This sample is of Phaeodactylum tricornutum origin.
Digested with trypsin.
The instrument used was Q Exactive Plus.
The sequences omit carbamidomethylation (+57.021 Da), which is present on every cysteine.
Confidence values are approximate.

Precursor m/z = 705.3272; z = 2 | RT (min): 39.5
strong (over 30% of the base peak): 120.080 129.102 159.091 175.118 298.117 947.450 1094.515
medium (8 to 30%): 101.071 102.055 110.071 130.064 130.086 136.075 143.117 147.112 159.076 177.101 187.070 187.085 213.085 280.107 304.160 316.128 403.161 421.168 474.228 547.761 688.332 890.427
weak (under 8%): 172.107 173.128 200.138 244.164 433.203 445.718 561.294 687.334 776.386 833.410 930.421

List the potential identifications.
(+42.01)-SWFGGGSQKEER (99%)

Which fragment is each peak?
  159.091 imm(W)
  947.450 y9
  298.117 b2-H2O
  120.080 imm(F)
  175.118 y1
  1094.515 y10
  474.228 y9^2
  304.160 y2
  890.427 y8
  547.761 y10^2
  316.128 b2
  101.071 imm(Q)
  102.055 a1
  833.410 y7
  445.718 y8^2
  433.203 y3
  561.294 y4
  930.421 y9-NH3
  776.386 y6

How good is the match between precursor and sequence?
The error is +1.9 ppm relative to the theoretical m/z of 705.3258.

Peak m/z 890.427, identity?
The m/z 890.427 peak is y8, meaning the last 8 residues (GGSQKEER), charge 1+.

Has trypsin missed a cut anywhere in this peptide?
1 missed, following K9.

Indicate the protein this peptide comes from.
Mitochondrial import inner membrane translocase subunit (PTTT1_LOCUS31298, A0A8J9TFU7), residues 2 to 13.